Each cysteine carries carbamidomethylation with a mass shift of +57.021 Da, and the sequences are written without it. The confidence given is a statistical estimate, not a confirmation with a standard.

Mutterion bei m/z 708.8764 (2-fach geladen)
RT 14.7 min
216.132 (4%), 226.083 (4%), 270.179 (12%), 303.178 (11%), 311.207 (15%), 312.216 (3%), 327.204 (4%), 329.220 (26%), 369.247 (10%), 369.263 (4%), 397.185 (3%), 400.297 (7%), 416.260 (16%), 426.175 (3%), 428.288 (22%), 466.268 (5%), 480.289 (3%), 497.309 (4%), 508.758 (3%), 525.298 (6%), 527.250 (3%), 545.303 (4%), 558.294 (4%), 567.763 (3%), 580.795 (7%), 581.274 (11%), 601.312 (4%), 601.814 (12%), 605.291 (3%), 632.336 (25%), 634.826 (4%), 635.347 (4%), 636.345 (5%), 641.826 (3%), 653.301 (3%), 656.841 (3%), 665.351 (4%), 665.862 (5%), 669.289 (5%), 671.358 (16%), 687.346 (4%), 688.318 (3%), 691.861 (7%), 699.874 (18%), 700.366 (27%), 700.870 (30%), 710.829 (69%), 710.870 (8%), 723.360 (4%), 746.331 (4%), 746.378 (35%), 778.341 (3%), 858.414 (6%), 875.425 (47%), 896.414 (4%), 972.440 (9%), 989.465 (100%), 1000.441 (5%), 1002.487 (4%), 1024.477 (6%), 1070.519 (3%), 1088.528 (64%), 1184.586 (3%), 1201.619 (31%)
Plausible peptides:
  SKLVNENSELQR - 99%
Modifications: none
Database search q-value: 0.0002
Precursor neutral mass: 1415.738 Da
Order not fixed by the main ion series: Q11-R12
Peak identities: b2 216.132, y2 303.178, b3-H2O 311.207, LVN internal 327.204, b3 329.220, y3 416.260, b4 428.288, b5-NH3 525.298, y4 545.303, y10++ 601.312, y5 632.336, y11-NH3++ 656.841, y11++ 665.351, prec-H2O++ 699.874, prec-NH3++ 700.366, prec-NH3++ M+1 700.870, y6 746.378, y7 875.425, y8-NH3 972.440, y8 989.465, y9-H2O 1070.519, y9 1088.528, y10-NH3 1184.586, y10 1201.619

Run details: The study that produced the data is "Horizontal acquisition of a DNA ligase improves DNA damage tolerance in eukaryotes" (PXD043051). The sample originates from Adineta vaga. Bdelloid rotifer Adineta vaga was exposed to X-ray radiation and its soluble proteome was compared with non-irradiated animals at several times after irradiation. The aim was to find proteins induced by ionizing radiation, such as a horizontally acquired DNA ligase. Recorded for this sample: material: whole animal soluble protein extract. Proteolytic enzyme: trypsin. Instrument = timsTOF Pro.